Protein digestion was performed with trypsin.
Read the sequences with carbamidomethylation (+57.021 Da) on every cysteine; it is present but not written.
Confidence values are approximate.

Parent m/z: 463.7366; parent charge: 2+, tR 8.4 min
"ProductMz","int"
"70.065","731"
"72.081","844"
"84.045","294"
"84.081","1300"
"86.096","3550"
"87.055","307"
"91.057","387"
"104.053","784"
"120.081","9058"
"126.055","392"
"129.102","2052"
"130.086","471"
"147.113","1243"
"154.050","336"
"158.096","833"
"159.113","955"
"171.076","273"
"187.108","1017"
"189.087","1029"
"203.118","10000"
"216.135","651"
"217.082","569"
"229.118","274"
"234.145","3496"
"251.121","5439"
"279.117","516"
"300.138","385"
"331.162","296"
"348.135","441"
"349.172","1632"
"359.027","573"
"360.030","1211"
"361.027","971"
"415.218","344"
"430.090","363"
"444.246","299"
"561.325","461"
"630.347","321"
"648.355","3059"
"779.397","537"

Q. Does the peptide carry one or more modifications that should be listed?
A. No, nothing to report.

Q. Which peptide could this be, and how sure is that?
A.
#1 FMSVLDSK (secure, 99%)

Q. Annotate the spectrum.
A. 147.113 -> y1 | 234.145 -> y2 | 349.172 -> y3 | 561.325 -> y5 | 648.355 -> y6 | 779.397 -> y7 | 279.117 -> b2 | 129.102 -> y1-H2O | 130.086 -> y1-NH3 | 216.135 -> y2-H2O | 331.162 -> y3-H2O | 444.246 -> y4-H2O | 630.347 -> y6-H2O | 348.135 -> b3-H2O | 251.121 -> a2 | 159.113 -> int(SV-CO) | 187.108 -> int(SV) | 229.118 -> int(LD) | 415.218 -> int(SVLD) | 72.081 -> Imm-V | 84.081 -> Imm-K-NH3 | 86.096 -> Imm-L/I | 104.053 -> Imm-M | 120.081 -> Imm-F